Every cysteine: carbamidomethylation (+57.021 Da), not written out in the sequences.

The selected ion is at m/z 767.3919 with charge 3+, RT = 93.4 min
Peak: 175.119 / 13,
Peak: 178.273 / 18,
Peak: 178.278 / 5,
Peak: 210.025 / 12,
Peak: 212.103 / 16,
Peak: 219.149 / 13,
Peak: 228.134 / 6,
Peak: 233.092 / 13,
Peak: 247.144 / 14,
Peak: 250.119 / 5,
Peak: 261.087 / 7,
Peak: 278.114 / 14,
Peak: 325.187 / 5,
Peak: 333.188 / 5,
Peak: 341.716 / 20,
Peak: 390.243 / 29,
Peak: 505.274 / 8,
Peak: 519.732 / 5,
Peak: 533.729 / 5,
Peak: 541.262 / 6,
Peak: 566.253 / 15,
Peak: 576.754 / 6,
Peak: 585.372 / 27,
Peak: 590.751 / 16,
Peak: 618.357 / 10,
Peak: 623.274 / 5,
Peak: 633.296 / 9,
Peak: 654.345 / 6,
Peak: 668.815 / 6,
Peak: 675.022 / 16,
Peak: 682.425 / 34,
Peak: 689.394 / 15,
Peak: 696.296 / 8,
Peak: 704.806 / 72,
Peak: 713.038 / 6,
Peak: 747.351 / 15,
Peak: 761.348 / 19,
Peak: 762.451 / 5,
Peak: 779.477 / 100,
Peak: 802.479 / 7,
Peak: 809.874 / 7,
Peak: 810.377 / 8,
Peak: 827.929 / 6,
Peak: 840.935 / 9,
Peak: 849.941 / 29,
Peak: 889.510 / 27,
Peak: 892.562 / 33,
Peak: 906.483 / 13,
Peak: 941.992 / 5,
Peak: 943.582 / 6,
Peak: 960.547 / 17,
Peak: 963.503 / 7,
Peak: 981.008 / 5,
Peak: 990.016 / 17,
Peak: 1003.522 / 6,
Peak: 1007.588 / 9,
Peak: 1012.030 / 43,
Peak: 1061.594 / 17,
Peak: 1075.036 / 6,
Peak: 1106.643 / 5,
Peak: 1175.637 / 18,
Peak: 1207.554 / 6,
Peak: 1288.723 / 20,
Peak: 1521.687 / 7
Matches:
1) YNPNLPVTENIDLPPPLLSR with a calcium ion in place of two protons (+37.947 Da) (unlocalised), 90%
Protein match: DNA replication licensing factor MCM4 (MCM4, P30665)
Ions assigned: {"y7": 779.477, "y18²⁺": 1012.030, "y6": 682.425, "y8": 892.562, "y15²⁺": 849.941, "y7²⁺": 390.243, "y5": 585.372, "y6²⁺": 341.716, "y18³⁺": 675.022, "internal NP": 212.103, "b2": 278.114, "y1": 175.119, "y16²⁺": 906.483, "y9": 1007.588, "y15-H2O²⁺": 840.935, "y17²⁺": 963.503, "b13": 1521.687, "b2-NH3": 261.087, "y18-NH3²⁺": 1003.522, "internal NL": 228.134, "y19³⁺": 713.038, "y7-NH3": 762.451, "a2": 250.119, "internal PNL": 325.187}

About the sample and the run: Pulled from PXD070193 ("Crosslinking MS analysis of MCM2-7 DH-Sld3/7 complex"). In terms of species, the sample is from Saccharomyces cerevisiae. Recorded for this sample: run type: fraction series; material: purified MCM2-7 double hexamer-Sld3/Sld7 protein complex; treatment: BS3 crosslinking; dose: 5 mM BS3; extract: tryptic peptides, size exclusion enriched crosslinked peptides; fraction: SEC fraction 9. enzyme=trypsin. MS used: Orbitrap Fusion Lumos.